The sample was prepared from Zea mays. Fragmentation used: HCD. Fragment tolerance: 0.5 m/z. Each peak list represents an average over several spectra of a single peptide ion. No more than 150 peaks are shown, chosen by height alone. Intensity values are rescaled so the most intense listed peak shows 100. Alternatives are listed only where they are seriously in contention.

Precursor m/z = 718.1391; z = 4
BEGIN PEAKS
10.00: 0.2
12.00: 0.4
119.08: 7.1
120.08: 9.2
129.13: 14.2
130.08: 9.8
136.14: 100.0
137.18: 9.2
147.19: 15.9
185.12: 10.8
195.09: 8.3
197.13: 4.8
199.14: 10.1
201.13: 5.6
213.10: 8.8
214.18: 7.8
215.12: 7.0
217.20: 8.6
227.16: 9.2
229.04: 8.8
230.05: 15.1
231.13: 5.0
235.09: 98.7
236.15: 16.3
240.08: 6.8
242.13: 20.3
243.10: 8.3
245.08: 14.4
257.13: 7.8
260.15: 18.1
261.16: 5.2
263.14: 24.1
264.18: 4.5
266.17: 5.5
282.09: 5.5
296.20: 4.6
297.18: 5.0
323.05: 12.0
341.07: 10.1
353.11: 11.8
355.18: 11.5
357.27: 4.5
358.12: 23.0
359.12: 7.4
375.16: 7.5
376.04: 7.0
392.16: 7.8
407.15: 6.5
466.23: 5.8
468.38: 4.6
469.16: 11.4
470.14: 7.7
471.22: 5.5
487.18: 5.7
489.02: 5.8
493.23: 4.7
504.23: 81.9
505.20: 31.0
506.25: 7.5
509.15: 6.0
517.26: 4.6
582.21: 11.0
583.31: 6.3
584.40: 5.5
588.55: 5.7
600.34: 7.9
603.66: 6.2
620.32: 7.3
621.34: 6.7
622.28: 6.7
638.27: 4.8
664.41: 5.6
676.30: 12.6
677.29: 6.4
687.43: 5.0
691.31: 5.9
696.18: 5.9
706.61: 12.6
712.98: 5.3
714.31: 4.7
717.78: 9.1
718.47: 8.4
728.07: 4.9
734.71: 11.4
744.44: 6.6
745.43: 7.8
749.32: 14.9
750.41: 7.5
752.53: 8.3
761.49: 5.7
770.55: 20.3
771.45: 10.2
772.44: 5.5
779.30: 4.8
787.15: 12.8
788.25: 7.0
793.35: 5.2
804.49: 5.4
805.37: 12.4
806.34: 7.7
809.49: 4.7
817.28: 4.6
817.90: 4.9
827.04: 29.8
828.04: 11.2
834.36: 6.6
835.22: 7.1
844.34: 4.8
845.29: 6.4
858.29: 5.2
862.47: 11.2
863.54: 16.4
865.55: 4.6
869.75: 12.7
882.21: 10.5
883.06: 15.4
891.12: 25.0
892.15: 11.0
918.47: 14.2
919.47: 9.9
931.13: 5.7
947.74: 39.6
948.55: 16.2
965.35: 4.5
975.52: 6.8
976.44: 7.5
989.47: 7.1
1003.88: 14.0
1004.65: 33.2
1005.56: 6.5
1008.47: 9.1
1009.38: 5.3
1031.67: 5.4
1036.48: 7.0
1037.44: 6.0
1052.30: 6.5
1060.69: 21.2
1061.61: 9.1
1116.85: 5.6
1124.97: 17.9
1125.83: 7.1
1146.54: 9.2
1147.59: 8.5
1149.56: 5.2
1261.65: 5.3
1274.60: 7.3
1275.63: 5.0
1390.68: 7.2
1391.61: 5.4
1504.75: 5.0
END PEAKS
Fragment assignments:
| m/z | ion |
|---|---|
| 147.19 | y(1) |
| 260.15 | y(2) |
| 407.15 | y(3) |
| 504.23 | y(4) |
| 676.30 | y(6) |
| 805.37 | y(7) |
| 918.47 | y(8) |
| 1031.67 | y(9) |
| 1146.54 | y(10) |
| 1274.60 | y(11) |
| 706.61 | y(12)^2 |
| 770.55 | y(14)^2 |
| 947.74 | y(17)^2 |
| 1004.65 | y(18)^2 |
| 1124.97 | y(20)^2 |
| 263.14 | b(2) |
| 392.16 | b(3) |
| 493.23 | b(4) |
| 749.32 | b(6) |
| 975.52 | b(8) |
| 129.13 | y(1)-H2O |
| 242.13 | y(2)-H2O |
| 245.08 | b(2)-H2O |
| 235.09 | a(2) |
| 827.04 | y(15)^2 or y(22)^3 |
| 862.47 | b(7) or b(15)^2 |
| 120.08 | immonium F |
| 136.14 | immonium Y |
| 505.20 | y(4) isotope |
| 677.29 | y(6) isotope |
| 750.41 | b(6) isotope |
| 806.34 | y(7) isotope |
| 919.47 | y(8) isotope |
| 1275.63 | y(11) isotope |
Best hit: YVETQQLLLQ[+0.9840]IAGHKDILEGDPFLK - 0.60 or YVETQQ[+0.9840]LLLQIAGHKDILEGDPFLK - 0.25 or YVETQ[+0.9840]QLLLQIAGHKDILEGDPFLK - 0.10
Species: Zea mays